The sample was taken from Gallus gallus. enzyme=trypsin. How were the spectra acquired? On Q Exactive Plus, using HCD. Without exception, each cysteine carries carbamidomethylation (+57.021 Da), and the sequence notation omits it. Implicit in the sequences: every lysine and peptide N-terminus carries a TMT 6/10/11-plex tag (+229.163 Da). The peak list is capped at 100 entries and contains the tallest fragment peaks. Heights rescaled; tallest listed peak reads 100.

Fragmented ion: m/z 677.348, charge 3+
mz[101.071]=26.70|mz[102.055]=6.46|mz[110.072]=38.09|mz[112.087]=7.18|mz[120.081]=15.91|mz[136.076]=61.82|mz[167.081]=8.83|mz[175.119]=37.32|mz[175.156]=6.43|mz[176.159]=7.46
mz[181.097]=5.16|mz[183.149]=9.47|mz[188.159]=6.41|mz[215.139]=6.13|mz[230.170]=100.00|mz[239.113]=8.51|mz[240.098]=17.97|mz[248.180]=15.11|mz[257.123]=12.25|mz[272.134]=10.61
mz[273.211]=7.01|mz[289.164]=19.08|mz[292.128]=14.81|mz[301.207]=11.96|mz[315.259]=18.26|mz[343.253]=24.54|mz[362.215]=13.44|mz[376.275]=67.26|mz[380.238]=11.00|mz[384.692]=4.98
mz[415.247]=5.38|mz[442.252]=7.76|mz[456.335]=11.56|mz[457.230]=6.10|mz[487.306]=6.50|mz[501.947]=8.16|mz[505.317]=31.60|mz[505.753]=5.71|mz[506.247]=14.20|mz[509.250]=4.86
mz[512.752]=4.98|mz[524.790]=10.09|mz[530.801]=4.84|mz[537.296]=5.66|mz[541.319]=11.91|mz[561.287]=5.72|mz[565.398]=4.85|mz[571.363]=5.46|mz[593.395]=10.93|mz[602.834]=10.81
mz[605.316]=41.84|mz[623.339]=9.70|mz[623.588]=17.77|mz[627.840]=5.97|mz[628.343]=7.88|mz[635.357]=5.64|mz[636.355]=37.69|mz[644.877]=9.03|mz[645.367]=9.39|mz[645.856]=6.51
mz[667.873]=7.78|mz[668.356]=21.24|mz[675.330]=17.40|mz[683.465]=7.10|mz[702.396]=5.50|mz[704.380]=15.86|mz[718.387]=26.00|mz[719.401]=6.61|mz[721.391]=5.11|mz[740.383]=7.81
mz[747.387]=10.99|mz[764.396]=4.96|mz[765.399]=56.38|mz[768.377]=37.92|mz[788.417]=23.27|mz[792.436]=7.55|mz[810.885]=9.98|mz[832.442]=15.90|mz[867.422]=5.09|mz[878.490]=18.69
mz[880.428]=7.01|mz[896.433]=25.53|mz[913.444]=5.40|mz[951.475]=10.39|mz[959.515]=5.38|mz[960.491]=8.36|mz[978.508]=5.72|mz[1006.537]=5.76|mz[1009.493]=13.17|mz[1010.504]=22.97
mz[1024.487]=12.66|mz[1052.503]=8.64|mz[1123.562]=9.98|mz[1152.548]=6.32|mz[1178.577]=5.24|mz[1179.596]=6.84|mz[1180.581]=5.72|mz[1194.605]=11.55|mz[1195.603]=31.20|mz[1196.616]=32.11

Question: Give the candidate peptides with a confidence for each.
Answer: M[Oxidation]EVYQQQIEMEK [very high]

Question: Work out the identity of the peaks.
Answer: Imm-Q = 101.07; Imm-E = 102.06; Imm-Y = 136.08; whole tag = 230.17; y_1 = 376.28; b_2-CH4SO = 442.25; y_2-H2O = 487.31; y_2 = 505.32; b_2 = 506.25; b_3-CH4SO = 541.32; b_3 = 605.32; y_3 = 636.36; b_4-CH4SO = 704.38; a_4 = 740.38; y_4-H2O = 747.39; y_4 = 765.40; b_4 = 768.38; b_5-CH4SO = 832.44; y_5 = 878.49; b_5 = 896.43; b_6-CH4SO = 960.49; y_6 = 1006.54; b_6 = 1024.49; b_7 = 1152.55

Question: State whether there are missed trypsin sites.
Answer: Zero.

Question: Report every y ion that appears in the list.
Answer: y1, y2, y3, y4, y5 and y6.

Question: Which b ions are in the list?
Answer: b2, b3, b4, b5, b6 and b7.